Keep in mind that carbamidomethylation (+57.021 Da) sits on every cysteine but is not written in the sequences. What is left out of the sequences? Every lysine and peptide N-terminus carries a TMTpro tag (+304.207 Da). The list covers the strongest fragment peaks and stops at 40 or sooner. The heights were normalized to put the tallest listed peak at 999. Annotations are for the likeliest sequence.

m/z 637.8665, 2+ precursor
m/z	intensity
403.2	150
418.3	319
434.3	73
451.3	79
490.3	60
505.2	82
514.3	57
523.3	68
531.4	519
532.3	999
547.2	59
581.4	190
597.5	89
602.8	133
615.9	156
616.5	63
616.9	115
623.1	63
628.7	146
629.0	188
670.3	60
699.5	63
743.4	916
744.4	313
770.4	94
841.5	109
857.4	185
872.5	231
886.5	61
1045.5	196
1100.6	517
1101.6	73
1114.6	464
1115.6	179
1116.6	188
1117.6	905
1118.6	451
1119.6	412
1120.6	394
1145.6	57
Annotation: y3 = 403.2 | b1 = 418.3 | y4-H2O = 514.3 | b2 = 531.4 | y4 = 532.3 | p-H2O++ = 629.0 | b4 = 743.4 | y6 = 744.4 | y7 = 857.4 | b5 = 872.5 | b7 = 1100.6 | b7 isotope = 1101.6
Candidate: LIPDELDR 0.99
Modified residues: only the fixed ones | Monoisotopic mass: 1273.7203 Da | Error: -1.4 ppm | Share of listed intensity explained: 47% | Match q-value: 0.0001 | Protein: Siderophore biosynthesis L-2,4-diaminobutyrate decarboxylase (KY5_6019, A0A291QHP2) | Residues: 239-246 | Order not fixed by the main ion series: P3-D4, L6-D7

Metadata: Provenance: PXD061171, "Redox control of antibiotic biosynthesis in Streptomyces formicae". organism=Streptomyces formicae. The sample: material: whole-cell biomass; medium: SFM agar; time: 5 days growth. The enzyme used for digestion was trypsin. Mass spectrometer: Orbitrap Eclipse. Fragmentation method: CID. Fragment m/z values are accurate only to about 0.5.